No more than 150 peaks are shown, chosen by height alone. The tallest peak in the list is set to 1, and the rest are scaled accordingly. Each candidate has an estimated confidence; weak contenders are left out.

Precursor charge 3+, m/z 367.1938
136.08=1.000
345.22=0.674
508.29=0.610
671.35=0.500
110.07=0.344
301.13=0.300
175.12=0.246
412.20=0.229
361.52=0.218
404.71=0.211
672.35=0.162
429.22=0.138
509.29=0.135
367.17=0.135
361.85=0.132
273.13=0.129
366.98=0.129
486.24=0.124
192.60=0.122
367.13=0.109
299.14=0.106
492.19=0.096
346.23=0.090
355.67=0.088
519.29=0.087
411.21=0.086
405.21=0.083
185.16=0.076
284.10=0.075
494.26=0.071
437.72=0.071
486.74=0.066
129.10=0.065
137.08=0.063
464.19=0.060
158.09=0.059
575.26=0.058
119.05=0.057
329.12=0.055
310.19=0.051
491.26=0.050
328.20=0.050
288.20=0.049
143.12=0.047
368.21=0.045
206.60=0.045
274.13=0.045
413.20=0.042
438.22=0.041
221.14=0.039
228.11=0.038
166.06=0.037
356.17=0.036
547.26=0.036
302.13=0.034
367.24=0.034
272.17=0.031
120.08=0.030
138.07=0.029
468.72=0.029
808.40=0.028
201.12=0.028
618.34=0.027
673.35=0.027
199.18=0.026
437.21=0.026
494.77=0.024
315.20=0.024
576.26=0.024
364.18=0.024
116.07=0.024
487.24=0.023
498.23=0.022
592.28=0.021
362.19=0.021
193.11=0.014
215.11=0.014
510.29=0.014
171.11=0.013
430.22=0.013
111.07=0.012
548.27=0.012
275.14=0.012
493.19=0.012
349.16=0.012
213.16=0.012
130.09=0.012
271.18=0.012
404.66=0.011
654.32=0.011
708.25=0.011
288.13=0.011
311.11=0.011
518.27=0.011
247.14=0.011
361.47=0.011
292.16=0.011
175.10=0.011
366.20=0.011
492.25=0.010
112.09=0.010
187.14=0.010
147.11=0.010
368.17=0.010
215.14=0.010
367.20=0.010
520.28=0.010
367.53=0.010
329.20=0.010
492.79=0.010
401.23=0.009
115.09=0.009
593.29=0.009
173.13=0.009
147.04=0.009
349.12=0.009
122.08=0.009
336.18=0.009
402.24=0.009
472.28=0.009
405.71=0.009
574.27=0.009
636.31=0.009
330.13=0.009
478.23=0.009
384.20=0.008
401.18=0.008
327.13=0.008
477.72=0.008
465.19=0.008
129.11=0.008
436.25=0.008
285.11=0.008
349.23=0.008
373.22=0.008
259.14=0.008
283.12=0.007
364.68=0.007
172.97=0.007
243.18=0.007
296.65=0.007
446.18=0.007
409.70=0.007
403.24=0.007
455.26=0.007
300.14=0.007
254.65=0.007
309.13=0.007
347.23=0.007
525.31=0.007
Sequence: KYHYYGIR, 70%; KYHYYGLR, 25%
Identified fragments (best match): immonium H 110.07; immonium H 13C 111.07; immonium R-NH3 112.09; immonium Y 136.08; immonium Y 13C 137.08; int. GI-CO 143.12; y1-NH3 158.09; int. GI 171.11; y1 175.12; b3-NH3++ 206.60; b3++ 215.11; y4++ 254.65; y2-NH3 271.18; int. YH-CO 273.13; b4-NH3++ 288.13; y2 288.20; b2 292.16; b4++ 296.65; int. YY-CO 299.14; int. YY-CO 13C 300.14; int. YH 301.13; int. YH 13C 302.13; int. YY 327.13; y3-NH3 328.20; y5++ 336.18; y3 345.22; y3 13C 346.23; y3 13C2 347.23; parent-NH3+++ 361.52; parent-NH3+++ 13C 361.85; parent-NH3+++ 13C2 362.19; a3 401.23; y6++ 404.71; y6++ 13C 405.21; y6++ 13C2 405.71; b3-H2O 411.21; b3-NH3 412.20; b3-NH3 13C 413.20; b3 429.22; b3 13C 430.22; int. YHY 464.19; int. YHY 13C 465.19; y7-NH3++ 477.72; y7++ 486.24; y7++ 13C 486.74; y4-NH3 491.26; y4 508.29; y4 13C 509.29; y4 13C2 510.29; b4-H2O 574.27; b4-NH3 575.26; b4-NH3 13C 576.26; b4 592.28; y5-NH3 654.32; y5 671.35; y5 13C 672.35; y5 13C2 673.35; y6 808.40

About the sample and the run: Sample origin: Homo sapiens. Fragmentation by HCD.